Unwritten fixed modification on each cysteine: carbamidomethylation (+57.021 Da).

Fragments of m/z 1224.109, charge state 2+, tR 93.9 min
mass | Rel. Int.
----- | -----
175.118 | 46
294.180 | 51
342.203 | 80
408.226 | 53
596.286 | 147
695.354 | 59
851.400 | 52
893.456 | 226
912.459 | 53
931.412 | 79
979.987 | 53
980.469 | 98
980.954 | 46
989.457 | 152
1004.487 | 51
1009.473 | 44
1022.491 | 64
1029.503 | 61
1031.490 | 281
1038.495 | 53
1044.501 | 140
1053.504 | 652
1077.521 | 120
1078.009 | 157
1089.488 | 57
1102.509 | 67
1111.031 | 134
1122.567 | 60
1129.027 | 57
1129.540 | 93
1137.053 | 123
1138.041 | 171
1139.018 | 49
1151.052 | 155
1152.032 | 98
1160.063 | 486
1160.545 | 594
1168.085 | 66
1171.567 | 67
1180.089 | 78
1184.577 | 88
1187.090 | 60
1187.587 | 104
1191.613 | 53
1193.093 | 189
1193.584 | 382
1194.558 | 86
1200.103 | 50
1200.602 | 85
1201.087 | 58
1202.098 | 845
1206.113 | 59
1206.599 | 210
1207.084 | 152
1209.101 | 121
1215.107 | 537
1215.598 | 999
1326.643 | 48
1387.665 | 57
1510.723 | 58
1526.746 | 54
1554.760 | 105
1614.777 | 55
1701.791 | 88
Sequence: unidentified

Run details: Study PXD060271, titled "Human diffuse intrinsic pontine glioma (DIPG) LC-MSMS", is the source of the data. Sample species: Homo sapiens. The sample: material: cells; extract: anti-Flag immunoprecipitation. The protein sample was treated with trypsin for digestion. MS instrument: Q Exactive HF | fragmentation: HCD.